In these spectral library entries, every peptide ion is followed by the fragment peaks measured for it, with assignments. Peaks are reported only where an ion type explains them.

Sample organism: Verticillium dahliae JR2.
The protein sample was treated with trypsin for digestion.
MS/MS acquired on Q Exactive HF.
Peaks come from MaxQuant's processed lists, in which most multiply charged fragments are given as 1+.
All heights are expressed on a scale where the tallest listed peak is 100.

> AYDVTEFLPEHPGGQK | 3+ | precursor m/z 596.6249
129.103 18 y1-H2O
136.076 100 imm(Y)
147.113 3 y1
207.113 51 a2
235.107 16 b2
350.134 24 b3
378.165 14 int YDV
425.216 3 y8++
445.195 3 int DVTE
486.268 26 y5
623.318 6 y6
735.338 3 y7-NH3
849.422 56 y8
962.498 7 y9
1109.568 4 y10
Confidence: 99%

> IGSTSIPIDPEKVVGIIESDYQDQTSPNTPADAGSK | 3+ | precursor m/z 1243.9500
291.166 14 y3
315.129 6 int ADAG
326.169 11 int PID
341.182 5 b4-H2O
362.203 26 y4
410.204 18 int PNTP
428.214 25 b5-H2O
446.225 12 b5
454.266 5 int PEKV
477.228 10 y5
531.316 10 a6
541.298 20 b6-H2O
559.310 9 b6
596.269 6 int PNTPAD
627.307 6 y7-H2O
645.320 91 y7
680.361 8 int PIDPEK
746.368 17 y8
884.473 6 b9
939.448 13 y10-H2O
957.463 100 y10
1044.495 46 y11
1145.542 28 y12
1256.578 8 y13-NH3
1273.597 6 y13
1337.735 6 b13
1388.627 23 y14
1436.798 12 b14
1499.662 6 y15-NH3
1516.689 8 y15
1606.904 10 b16
1679.750 8 y16
1719.992 6 b17
2010.867 7 y19
2123.933 6 y20
2294.037 6 y22
2846.367 7 y27
3153.514 7 y30-H2O
3171.522 24 y30
Confidence: 99%

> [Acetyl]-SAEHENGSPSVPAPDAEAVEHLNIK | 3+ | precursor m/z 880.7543
185.092 11 int SP
213.087 17 int PD
216.097 5 int EN-CO
244.093 13 int EN
251.150 5 int HL
260.197 6 y2
266.150 10 int PAP
284.124 18 int APD
301.115 15 int ENG
374.239 12 y3
467.187 20 b4
484.203 13 int PDAEA
487.322 9 y4
596.230 25 b5
624.386 20 y5
710.271 15 b6
752.400 13 y14++
753.426 32 y6
767.297 19 b7
836.317 58 b8-H2O
852.493 20 y7
854.328 72 b8
923.532 32 y8
1020.401 73 b10-H2O
1038.414 32 b10
1052.570 14 y9
1119.468 47 b11-H2O
1123.611 22 y10
1137.480 31 b11
1238.629 7 y11
1305.565 17 b13
1335.690 100 y12
1406.720 6 y13
1503.776 55 y14
Confidence: 99%

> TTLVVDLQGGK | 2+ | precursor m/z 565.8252
84.045 9 imm(Q-NH3)
84.081 12 imm(K-NH3)
86.097 100 imm(L/I)
101.071 9 imm(Q)
129.103 38 y1-H2O
130.086 53 y1-NH3
147.113 5 y1
171.149 15 int VV-CO
175.106 55 a2
185.092 57 b2-H2O
185.165 37 int LV-CO
186.124 4 y2-H2O
187.144 10 int TL-CO
197.129 3 int TL-H2O
199.144 12 int VV
201.123 5 int DL-CO
203.103 53 b2
204.134 3 y2
213.160 18 int LV
215.139 15 int TL
229.118 10 int DL
242.150 4 int LQ
244.129 3 y3-NH3
261.156 31 y3
298.176 82 b3-H2O
314.172 4 int VVD
316.187 15 b3
328.189 4 int VDL
357.177 3 int DLQ
372.189 10 y4-NH3
387.258 4 a4
389.214 15 y4
415.256 3 b4
427.259 4 int LVVD
502.300 27 y5
617.330 27 y6
716.394 80 y7
815.458 54 y8
928.544 36 y9
Confidence: 99%

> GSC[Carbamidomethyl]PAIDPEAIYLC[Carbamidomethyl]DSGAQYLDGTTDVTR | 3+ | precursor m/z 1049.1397
227.103 9 int PE
249.159 11 int IY-CO
276.065 6 int C[Carbamidomethyl]D
276.167 22 y2
277.152 7 int IY
282.181 9 int PAI
287.081 21 b3-H2O
298.140 20 int PEA
329.127 11 int C[Carbamidomethyl]PA
342.128 6 int DPE
363.096 5 int C[Carbamidomethyl]DS
375.235 27 y3
389.149 4 int LC[Carbamidomethyl]D
397.208 52 int PAID
411.225 10 int PEAI
413.166 19 int DPEA
455.169 8 b5-H2O
473.180 13 b5
490.261 10 y4
558.270 10 a6
568.255 22 b6-H2O
574.289 7 y5-NH3
586.265 24 b6
591.309 19 y5
683.277 6 b7-H2O
687.369 4 int PEAIYL
692.354 12 y6
701.291 10 b7
749.380 100 y7
846.393 4 y8-H2O
847.386 5 y8-NH3
864.406 89 y8
927.395 4 b9
959.477 5 y9-H2O
977.490 83 y9
998.422 7 b10
1111.502 22 b11
1140.552 73 y10
1251.586 19 y11-NH3
1268.612 25 y11
1274.572 6 b12
1339.653 8 y12
1396.667 20 y13
1483.704 8 y14
1598.734 13 y15
1758.745 9 y16
2034.887 9 y18
Confidence: 99%

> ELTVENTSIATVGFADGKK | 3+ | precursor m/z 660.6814
147.113 7 y1
173.128 63 int TV-CO
183.113 8 int TV-H2O
185.129 5 int IA
186.123 7 int GK
201.123 30 int TV
215.139 91 a2
216.098 13 int NT
225.123 20 b2-H2O
226.083 8 int EN-H2O
229.118 9 int VE
243.135 19 b2
244.093 9 int EN
326.171 43 b3-H2O
327.130 11 int ENT-H2O
332.229 26 y3
344.181 7 b3
345.141 6 int ENT
425.240 10 b4-H2O
447.256 12 y4
518.294 16 y5
665.362 14 y6
722.384 95 y7
821.453 30 y8
856.403 7 b8-H2O
922.499 50 y9
975.522 11 y10-H2O
993.537 100 y10
1106.620 26 y11
1193.652 28 y12
1294.702 10 y13
1408.744 18 y14
1519.769 17 y15-H2O
1537.782 21 y15
1737.899 8 y17
Confidence: 99%